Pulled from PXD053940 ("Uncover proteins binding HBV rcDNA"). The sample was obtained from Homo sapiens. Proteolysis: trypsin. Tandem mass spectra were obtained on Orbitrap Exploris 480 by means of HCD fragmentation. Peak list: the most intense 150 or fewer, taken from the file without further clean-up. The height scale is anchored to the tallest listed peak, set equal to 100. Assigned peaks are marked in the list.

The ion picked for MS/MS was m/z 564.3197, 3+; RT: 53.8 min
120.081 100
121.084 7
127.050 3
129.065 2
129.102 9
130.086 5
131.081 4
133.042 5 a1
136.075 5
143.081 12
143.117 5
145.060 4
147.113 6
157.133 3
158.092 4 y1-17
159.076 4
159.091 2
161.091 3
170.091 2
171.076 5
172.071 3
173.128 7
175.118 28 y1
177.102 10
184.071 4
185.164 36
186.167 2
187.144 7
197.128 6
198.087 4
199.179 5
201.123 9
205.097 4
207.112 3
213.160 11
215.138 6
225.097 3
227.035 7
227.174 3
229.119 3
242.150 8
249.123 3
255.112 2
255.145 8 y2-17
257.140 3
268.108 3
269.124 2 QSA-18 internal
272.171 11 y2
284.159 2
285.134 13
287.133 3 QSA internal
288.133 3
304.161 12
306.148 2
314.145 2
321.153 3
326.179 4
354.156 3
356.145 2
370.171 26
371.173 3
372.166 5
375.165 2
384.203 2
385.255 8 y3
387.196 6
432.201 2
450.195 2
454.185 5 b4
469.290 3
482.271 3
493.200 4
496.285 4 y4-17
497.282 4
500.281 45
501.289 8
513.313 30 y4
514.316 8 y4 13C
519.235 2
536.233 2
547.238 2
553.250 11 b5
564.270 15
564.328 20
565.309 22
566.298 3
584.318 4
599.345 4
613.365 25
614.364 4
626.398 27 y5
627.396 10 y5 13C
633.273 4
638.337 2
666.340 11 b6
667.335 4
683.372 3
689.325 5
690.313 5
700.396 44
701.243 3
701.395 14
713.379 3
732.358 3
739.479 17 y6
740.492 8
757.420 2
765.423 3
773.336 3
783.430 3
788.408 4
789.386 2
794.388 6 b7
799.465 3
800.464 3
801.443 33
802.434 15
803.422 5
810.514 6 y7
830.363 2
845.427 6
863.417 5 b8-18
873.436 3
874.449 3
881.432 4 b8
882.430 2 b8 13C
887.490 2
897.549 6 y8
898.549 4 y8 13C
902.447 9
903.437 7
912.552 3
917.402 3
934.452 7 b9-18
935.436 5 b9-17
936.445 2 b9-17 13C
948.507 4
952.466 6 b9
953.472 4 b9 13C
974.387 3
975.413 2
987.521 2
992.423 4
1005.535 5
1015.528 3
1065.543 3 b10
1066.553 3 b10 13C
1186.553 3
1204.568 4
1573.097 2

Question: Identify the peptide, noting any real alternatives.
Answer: C[Carbamidomethyl]GVHVLQSALLQLPR, secure

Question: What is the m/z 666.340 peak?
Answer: The peak at m/z 666.340 comes from b6, that is, the first 6 residues (CGVHVL), charge 1+.

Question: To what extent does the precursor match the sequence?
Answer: That is an error of +1.4 ppm, since the calculated m/z is 564.3189.